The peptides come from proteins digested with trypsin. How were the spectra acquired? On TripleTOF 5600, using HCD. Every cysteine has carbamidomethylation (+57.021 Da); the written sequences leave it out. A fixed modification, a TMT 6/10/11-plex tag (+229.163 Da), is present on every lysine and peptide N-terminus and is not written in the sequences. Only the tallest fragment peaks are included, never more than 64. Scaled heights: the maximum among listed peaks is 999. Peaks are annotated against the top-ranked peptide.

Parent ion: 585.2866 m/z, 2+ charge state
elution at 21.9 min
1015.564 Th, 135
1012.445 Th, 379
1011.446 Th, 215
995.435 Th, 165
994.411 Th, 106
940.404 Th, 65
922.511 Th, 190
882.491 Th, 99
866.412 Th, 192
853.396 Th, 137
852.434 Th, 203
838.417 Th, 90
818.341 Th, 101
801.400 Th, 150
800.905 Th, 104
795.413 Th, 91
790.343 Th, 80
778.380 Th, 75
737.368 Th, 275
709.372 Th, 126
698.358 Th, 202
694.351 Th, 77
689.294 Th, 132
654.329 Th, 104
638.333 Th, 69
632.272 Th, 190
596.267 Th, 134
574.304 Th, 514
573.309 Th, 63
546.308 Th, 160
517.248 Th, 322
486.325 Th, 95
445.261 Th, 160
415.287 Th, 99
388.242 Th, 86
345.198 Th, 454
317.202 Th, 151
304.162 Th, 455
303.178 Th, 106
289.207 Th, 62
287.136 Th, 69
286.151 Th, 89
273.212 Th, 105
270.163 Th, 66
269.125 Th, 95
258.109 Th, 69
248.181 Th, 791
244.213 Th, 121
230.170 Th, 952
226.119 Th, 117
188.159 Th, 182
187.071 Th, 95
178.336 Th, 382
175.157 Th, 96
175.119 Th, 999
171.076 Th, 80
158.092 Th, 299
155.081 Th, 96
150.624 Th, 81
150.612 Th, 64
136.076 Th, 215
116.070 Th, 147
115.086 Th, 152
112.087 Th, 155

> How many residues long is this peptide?
8 amino acid residues.

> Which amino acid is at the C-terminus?
R = arginine.

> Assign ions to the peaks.
| m/z | ion |
|---|---|
| 112.087 | immonium R-NH3 |
| 136.076 | immonium Y |
| 158.092 | y1-NH3 |
| 175.119 | y1 |
| 230.170 | intact tag |
| 258.109 | int AGE |
| 286.151 | y2-H2O |
| 287.136 | y2-NH3 |
| 289.207 | a1 |
| 304.162 | y2 |
| 317.202 | b1 |
| 388.242 | b2 |
| 445.261 | b3 |
| 546.308 | a4 |
| 574.304 | b4 |
| 596.267 | y4 |
| 709.372 | a5 |
| 737.368 | b5 |
| 838.417 | a6 |
| 866.412 | b6 |

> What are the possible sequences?
1. SAGEYEER, probability 99%